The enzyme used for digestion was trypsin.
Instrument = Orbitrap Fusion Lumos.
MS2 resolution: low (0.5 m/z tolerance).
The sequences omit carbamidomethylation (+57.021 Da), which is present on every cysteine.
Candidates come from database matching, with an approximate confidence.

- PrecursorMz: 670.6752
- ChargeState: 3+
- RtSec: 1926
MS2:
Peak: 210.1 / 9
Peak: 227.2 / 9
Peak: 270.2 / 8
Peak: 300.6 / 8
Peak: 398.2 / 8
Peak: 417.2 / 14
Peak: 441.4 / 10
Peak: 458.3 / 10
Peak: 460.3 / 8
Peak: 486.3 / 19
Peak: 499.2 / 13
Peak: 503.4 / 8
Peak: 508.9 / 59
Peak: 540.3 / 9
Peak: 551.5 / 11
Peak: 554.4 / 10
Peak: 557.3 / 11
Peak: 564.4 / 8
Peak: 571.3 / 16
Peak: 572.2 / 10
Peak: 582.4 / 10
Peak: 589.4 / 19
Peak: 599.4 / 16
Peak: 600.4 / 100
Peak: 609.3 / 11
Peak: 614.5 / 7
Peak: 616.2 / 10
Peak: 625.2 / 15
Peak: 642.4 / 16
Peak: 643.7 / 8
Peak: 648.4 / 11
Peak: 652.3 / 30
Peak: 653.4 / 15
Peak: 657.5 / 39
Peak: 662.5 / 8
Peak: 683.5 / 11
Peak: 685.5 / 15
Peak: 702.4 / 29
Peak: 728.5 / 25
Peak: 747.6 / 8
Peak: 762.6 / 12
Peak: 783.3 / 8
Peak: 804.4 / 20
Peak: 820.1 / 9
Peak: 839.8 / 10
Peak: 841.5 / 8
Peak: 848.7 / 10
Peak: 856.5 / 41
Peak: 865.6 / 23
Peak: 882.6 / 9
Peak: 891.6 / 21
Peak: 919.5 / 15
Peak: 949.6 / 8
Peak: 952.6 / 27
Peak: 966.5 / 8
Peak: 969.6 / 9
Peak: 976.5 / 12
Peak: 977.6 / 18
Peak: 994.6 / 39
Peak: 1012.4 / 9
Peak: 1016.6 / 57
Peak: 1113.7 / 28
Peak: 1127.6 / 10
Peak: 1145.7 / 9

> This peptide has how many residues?
Its length is 18 residues.

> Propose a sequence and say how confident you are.
QHPILLYEPDGM[+15.9949]PGTLGR
ID confidence: 99%

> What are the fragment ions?
y6 600.4 | y10^2 508.9 | y10 1016.6 | b8 994.6 | b6 or y13-18^2 702.4 | b7 865.6 | y8 804.4 | b5 589.4 | y9 919.5 | y11-18 1127.6 | y6-18 582.4 | b4-18 458.3 | y11 1145.7 | y5 503.4 | y9^2 460.3 | b14^2 783.3 | y6^2 300.6 | y7 747.6